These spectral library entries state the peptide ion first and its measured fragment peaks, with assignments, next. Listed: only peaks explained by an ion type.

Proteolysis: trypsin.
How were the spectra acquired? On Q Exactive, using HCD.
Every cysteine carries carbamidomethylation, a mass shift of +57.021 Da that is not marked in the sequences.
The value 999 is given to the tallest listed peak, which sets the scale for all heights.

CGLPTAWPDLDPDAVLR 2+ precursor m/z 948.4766
(175.119,142) (y1)
(218.058,116) (b2)
(252.133,35) (int PTA-H2O)
(270.143,102) (int PTA)
(331.142,214) (b3)
(456.222,105) (int PTAW)
(458.308,36) (y4)
(555.784,36) (y10++)
(572.285,40) (a6)
(582.266,39) (b6-H2O)
(600.275,138) (b6)
(648.830,36) (y11++)
(670.386,364) (y6)
(758.361,155) (a7)
(783.398,221) (y14++)
(786.359,178) (b7)
(898.498,72) (y8)
(939.961,33) (p-NH3++)
(1013.526,36) (y9)
(1110.573,999) (y10)
(1296.641,335) (y11)
(1367.696,39) (y12)
(1565.779,214) (y14)
Chance of being right: 0.90

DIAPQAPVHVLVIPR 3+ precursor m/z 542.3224
(175.118,100) (y1)
(201.122,999) (a2)
(229.117,459) (b2)
(272.171,74) (y2)
(282.143,297) (b3-H2O)
(297.155,224) (int APQ)
(300.155,76) (b3)
(326.242,303) (int LVI)
(385.254,82) (y3)
(417.267,89) (y7++)
(442.605,452) (y12+++)
(484.323,143) (y4)
(493.276,54) (int PQAPV)
(515.329,144) (y9++)
(550.849,267) (y10++)
(597.406,286) (y5)
(606.365,164) (y11-NH3++)
(614.877,63) (y11++)
(630.333,64) (int PQAPVH)
(663.404,445) (y12++)
(696.474,168) (y6)
(698.922,201) (y13++)
(833.530,89) (y7)
(1029.651,304) (y9)
(1100.687,103) (y10)
Chance of being right: 0.99

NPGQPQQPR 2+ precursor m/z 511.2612
(84.045,37) (imm. Q-NH3)
(87.055,11) (a1)
(101.071,70) (imm. Q)
(155.081,13) (int PG)
(175.118,38) (y1)
(184.107,57) (a2)
(186.087,31) (int GQ)
(195.075,63) (b2-NH3)
(212.102,166) (b2)
(226.116,11) (int QP)
(251.111,49) (b3-H2O)
(252.096,81) (b3-NH3)
(255.144,30) (y2-NH3)
(269.123,97) (b3)
(272.170,181) (y2)
(283.138,161) (int PGQ)
(313.173,112) (y5++)
(354.175,32) (int QPQ)
(369.189,25) (a4)
(379.171,37) (b4-H2O)
(380.153,105) (b4-NH3)
(397.182,74) (b4)
(400.227,45) (y3)
(445.726,61) (y8-NH3++)
(454.238,335) (y8++)
(494.236,152) (b5)
(502.254,14) (p-H2O++)
(502.752,45) (p-NH3++)
(528.285,33) (y4)
(608.311,11) (y5-NH3)
(625.338,999) (y5)
(736.368,27) (y6-NH3)
(753.395,136) (y6)
(793.387,13) (y7-NH3)
(810.415,186) (y7)
Chance of being right: 0.99